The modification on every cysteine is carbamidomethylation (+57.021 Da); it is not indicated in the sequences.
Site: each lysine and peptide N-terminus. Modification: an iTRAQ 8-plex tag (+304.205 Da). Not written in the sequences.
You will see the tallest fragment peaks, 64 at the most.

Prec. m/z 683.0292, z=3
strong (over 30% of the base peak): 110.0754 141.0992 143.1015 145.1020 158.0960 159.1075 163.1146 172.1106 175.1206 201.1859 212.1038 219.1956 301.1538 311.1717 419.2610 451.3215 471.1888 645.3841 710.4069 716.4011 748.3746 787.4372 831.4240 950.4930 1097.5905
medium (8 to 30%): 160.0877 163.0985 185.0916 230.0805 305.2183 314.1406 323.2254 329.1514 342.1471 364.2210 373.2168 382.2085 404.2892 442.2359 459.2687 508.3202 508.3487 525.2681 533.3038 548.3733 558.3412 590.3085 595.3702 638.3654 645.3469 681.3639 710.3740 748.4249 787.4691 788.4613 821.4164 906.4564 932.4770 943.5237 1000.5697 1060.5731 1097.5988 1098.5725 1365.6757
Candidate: NNTGGTTPGGVAASVAAAAR
Probability: 99%
Other possibilities: none in contention
PTMs: only the fixed ones
Chemical formula: C77[13C]7H143N28[15N]O30
Calculated mass: 2046.0761 Da
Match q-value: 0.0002
Source protein: Late embryogenesis abundant protein (Ahy_B09g100138, N1NKG9)
Taxon: Arachis hypogaea
Measured neutral mass: 2046.066 Da
Labelled peaks: 175.1206 -> y1 | 459.2687 -> y5 | 558.3412 -> y6 | 645.3841 -> y7 | 716.4011 -> y8 | 787.4372 -> y9 | 943.5237 -> y11 | 1000.5697 -> y12 | 1097.5988 -> y13 | 419.2610 -> b1 | 533.3038 -> b2 | 748.3746 -> b5 | 950.4930 -> b7 | 158.0960 -> y1-NH3 | 442.2359 -> y5-NH3 | 831.4240 -> b6-H2O | 932.4770 -> b7-H2O | 212.1038 -> internal PGG | 311.1717 -> internal PGGV | 382.2085 -> internal PGGVA

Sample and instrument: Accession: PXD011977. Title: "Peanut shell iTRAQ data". Sample from Arachis hypogaea. Conditions of this sample: run type: fraction series; material: shell; extract: high-pH reversed-phase peptide fraction; itraq channels: mixed treatment conditions. Digestion protease: trypsin. Acquisition instrument: TripleTOF 5600.